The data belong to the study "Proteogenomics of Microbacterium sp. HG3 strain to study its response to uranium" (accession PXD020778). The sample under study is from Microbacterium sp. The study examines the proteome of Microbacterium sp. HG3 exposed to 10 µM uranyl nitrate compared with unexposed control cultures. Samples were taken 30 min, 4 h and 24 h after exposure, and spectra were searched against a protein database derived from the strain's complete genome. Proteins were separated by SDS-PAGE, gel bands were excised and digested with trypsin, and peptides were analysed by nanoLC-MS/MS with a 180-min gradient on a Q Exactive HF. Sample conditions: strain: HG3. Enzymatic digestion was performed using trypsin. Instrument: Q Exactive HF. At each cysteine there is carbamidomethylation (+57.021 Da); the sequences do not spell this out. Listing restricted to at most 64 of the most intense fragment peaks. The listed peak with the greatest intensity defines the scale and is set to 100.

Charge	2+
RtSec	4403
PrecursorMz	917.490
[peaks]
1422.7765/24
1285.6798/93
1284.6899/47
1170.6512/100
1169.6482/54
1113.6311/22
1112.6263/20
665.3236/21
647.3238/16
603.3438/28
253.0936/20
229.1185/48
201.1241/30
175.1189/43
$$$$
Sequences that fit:
* EVLAHDGPALLDVVTER - 90%
Modifications: none
Chemical formula: C80H132N22O27
Calculated monoisotopic mass: 1832.9632 Da
Share of listed intensity explained: 59%
Bonds covered: 6 of 16
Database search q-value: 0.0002
Fragment matches:
175.12	y1
201.12	a2
229.12	b2
253.09	internal HD
603.34	y5
665.32	b6
1112.63	y10
1113.63	y10 M+1
1169.65	y11
1284.69	y12